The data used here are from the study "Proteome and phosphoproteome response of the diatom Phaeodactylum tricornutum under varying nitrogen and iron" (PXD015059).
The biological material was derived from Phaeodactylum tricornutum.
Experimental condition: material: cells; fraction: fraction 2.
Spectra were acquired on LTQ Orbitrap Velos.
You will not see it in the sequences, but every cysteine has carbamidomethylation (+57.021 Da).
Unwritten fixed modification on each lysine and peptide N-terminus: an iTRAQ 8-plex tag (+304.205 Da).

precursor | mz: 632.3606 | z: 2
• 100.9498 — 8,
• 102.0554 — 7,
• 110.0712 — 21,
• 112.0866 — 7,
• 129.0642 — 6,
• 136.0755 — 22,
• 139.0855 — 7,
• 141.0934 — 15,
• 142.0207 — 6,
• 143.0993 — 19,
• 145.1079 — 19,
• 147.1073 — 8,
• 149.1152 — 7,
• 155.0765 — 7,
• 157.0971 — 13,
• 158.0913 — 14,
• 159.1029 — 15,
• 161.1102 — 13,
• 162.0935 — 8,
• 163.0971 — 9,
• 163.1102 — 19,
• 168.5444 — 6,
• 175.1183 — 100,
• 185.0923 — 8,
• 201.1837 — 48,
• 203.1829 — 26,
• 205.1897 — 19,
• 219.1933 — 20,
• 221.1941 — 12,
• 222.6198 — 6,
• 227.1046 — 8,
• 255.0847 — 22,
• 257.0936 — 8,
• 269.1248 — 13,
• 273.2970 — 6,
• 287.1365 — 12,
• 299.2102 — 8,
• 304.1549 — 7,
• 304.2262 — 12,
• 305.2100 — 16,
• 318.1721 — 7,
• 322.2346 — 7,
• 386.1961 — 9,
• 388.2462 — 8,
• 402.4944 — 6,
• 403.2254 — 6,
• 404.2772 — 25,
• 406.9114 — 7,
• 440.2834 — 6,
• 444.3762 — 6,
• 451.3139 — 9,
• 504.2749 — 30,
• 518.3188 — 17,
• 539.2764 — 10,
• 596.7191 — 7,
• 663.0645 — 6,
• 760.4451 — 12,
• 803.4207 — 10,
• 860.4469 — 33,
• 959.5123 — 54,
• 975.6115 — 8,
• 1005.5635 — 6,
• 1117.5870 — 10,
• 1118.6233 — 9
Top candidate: VGGLETVER
ID confidence: 0.99
Modified residues: only the fixed ones; Theoretical neutral mass: 1262.7137 Da; Error: -5.6 ppm; Explained intensity: 33%; Bond coverage: 7 of 8; Observed mass: 1262.707 Da; Order not fixed by the main ion series: L4-E5
Matched peaks: 102.0554: imm E, 112.0866: imm R-NH3, 158.0913: y1-NH3, 175.1183: y1, 287.1365: y2-NH3, 304.1549: y2, 305.2100: whole tag, 386.1961: y3-NH3, 403.2254: y3, 404.2772: b1, 504.2749: y4, 518.3188: b3, 760.4451: b5, 803.4207: y7, 860.4469: y8